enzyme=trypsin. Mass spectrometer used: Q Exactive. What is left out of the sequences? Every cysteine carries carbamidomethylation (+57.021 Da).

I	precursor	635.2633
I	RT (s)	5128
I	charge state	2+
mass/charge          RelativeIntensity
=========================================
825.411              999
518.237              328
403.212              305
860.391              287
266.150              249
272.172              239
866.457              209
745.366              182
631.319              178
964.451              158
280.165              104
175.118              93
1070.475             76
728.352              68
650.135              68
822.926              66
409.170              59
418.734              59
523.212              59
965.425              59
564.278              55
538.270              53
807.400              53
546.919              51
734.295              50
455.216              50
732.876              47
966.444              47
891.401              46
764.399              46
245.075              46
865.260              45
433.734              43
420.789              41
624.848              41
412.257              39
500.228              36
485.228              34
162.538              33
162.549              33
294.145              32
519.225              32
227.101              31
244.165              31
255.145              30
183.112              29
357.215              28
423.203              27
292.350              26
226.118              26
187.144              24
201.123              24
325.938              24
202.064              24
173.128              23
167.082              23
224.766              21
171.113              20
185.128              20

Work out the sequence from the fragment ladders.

The neutral mass calculated from the precursor m/z 635.2633 and charge 2+ is 1268.512 Da.

y-ion series, C-terminus onward, starting at 19.018 (water plus a proton):
y1 175.118: +156.100 = R
y2 272.172: +97.054 = P
y3 403.212: +131.040 = M
y4 518.237: +115.025 = D
y5 631.319: +113.082 = L/I
y6 745.366: +114.047 = N
y7 860.391: +115.025 = D
Delta (MH+ - last y): 409.13 = an unresolved gap

Together the steps give [gap 409.13]DNLDMPR, with each open stretch written as its mass. L is written for L/I.

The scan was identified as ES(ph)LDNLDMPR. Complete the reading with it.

409.13: ES(ph)L, 409.125 by calculation
The whole peptide comes to 1268.511 Da, against 1268.512 measured.

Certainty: very strong
Labelled peaks: 175.118 (y1+) | 255.145 (y2-NH3+) | 272.172 (y2+) | 403.212 (y3+) | 500.228 (y4-H2O+) | 518.237 (y4+) | 631.319 (y5+) | 745.366 (y6+) | 860.391 (y7+)